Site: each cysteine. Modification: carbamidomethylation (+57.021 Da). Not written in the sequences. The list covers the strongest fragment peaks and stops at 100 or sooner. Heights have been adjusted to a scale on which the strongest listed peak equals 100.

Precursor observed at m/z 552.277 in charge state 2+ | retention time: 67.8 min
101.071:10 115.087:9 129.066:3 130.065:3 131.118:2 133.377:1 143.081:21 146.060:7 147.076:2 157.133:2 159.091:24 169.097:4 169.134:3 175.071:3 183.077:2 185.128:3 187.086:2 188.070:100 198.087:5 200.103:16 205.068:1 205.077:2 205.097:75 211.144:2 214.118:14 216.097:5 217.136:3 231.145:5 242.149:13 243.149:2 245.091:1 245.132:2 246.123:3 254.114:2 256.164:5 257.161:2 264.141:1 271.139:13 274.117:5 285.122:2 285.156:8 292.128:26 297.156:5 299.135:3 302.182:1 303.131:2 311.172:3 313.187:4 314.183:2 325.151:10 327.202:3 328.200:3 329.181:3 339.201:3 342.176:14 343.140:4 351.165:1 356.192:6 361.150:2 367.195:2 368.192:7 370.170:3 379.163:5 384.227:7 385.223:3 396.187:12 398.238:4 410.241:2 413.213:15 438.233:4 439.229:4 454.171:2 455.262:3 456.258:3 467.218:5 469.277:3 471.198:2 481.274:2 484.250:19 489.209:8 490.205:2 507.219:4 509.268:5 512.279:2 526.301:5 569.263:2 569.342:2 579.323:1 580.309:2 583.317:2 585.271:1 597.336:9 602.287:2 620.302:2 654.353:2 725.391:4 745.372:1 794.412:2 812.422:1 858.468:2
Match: AAAQAALQSSW
Chance of being right: 0.99
Modified residues: none
Calculated mass: 1102.5407 Da
Intensity explained: 59%
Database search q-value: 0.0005
From protein: TAR DNA-binding protein 43 (TARDBP, Q13148)
Location: 324-334
Cleavage: one end was not made by the enzyme
Stretches of unproven order: none
Ions assigned: y1 (205.097); y2 (292.128); imm. W (159.091); b2 (143.081); b6 (484.250); int AQ (200.103); b5 (413.213); b3 (214.118); b4 (342.176); int AAQ (271.139); int LQ (242.149); b5-NH3 (396.187); imm. Q (101.071); b4-NH3 (325.151); a2 (115.087); b7 (597.336); y4-H2O (489.209); y3 (379.163); int QS (216.097); int QS-H2O (198.087); y2-H2O (274.117); int AAL (256.164); y4 (507.219); b8 (725.391); int ALQ (313.187); int LQS-H2O (311.172); a6 (456.258); int LQS (329.181); int SS (175.071); int AL (185.128); a4 (314.183); b7-NH3 (580.309); a7 (569.342); int QSS (303.131); y3-H2O (361.150); y5 (620.302); int AL-CO (157.133); y5-H2O (602.287); y1-H2O (187.086); int SS-CO (147.076); b9-H2O (794.412); b9 (812.422); b7-H2O (579.323)

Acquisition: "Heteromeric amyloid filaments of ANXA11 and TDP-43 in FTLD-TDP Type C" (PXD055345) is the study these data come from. Species sampled: Homo sapiens. Conditions of this sample: material: prefrontal cortex, sarkosyl-insoluble filament extract; clinical group: FTLD-TDP type C; extract: sarkosyl-insoluble, chymotrypsin digest; fraction: 2. Cleaved with chymotrypsin. Instrument used: Q Exactive Plus. Fragmentation used: HCD.